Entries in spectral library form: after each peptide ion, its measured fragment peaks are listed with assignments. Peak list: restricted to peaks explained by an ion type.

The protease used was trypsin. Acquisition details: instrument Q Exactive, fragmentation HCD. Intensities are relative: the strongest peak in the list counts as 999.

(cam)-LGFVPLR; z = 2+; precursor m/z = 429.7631
70.066  102 (imm(P)), 72.082  116 (imm(V)), 86.097  332 (imm(L/I)), 120.081  146 (imm(F)), 143.118  999 (a1), 175.119  143 (y1), 200.139  65 (a2), 228.134  192 (b2)
288.203  38 (y2), 368.229  61 (y3-NH3), 375.203  30 (b3), 385.256  251 (y3), 484.324  110 (y4), 631.392  179 (y5), 688.413  328 (y6)
Match probability: 0.85

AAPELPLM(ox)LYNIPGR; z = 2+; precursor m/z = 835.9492
136.076  199 (imm(Y)), 175.119  198 (y1), 199.107  128 (internal PE-CO), 227.102  704 (internal PE), 240.134  90 (b3), 329.193  504 (y3), 340.186  509 (internal PEL), 369.176  187 (b4)
454.266  140 (a5), 482.260  151 (b5), 595.324  298 (y10++), 651.865  177 (y11++), 719.383  123 (y6), 764.913  397 (y13++), 832.470  100 (y7), 979.502  93 (y8)
1125.641  409 (y10-CH4SO), 1189.639  999 (y10), 1302.725  106 (y11)
Match probability: 0.99